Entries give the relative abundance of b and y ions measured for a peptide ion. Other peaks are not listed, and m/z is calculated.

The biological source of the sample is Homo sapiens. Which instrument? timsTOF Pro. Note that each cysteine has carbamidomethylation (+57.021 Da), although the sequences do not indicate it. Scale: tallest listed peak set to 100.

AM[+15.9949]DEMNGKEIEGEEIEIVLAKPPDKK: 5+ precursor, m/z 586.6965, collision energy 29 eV
1) 275.208=46 y2
2) 334.107=44 b3
3) 448.782=63 y8²⁺
4) 463.149=58 b4
5) 487.287=30 y4
6) 498.316=57 y9²⁺
7) 554.858=40 y10²⁺
8) 584.340=100 y5
9) 594.190=43 b5
10) 619.379=40 y11²⁺
11) 675.921=44 y12²⁺
12) 708.233=37 b6
13) 712.435=46 y6
14) 725.795=58 b13²⁺
15) 740.443=45 y13²⁺
16) 765.254=12 b7
17) 783.472=37 y7
18) 790.316=49 b14²⁺
19) 896.556=27 y8
20) 995.625=41 y9
21) 1108.709=22 y10
22) 1264.518=27 b11

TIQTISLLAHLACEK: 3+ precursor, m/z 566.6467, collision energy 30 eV
1) 379.187=78 y6²⁺
2) 436.186=67 y3
3) 444.245=37 b4
4) 507.223=57 y4
5) 571.305=47 y10²⁺
6) 620.307=77 y5
7) 678.371=100 y12²⁺
8) 742.401=72 y13²⁺
9) 757.366=46 y6
10) 828.403=85 y7
11) 941.487=40 y8
12) 1054.571=29 y9
13) 1141.603=21 y10

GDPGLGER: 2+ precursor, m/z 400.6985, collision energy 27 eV
1) 327.130=27 b4
2) 361.183=47 y3
3) 440.214=34 b5
4) 474.267=100 y4
5) 628.341=4 y6

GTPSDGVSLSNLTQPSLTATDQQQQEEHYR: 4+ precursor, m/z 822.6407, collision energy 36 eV
1) 475.241=55 y3
2) 495.225=27 y7²⁺
3) 515.210=53 b6
4) 604.284=49 y4
5) 614.278=100 b7
6) 701.310=32 b8
7) 733.326=34 y5
8) 814.394=27 b9
9) 817.364=6 y13²⁺
10) 861.385=39 y6
11) 917.422=43 y15²⁺
12) 965.948=64 y16²⁺
13) 989.444=26 y7
14) 1015.469=49 b11
15) 1029.977=82 y17²⁺
16) 1080.501=41 y18²⁺
17) 1117.502=20 y8

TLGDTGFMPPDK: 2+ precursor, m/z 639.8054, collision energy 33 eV
1) 215.139=27 b2
2) 262.140=30 y2
3) 272.160=27 b3
4) 359.193=83 y3
5) 387.187=33 b4
6) 456.245=63 y4
7) 488.235=100 b5
8) 545.257=34 b6
9) 587.286=49 y5
10) 692.325=22 b7
11) 734.354=28 y6
12) 791.376=27 y7
13) 823.365=20 b8
14) 892.423=51 y8
15) 1007.450=34 y9
16) 1064.472=39 y10
17) 1177.556=26 y11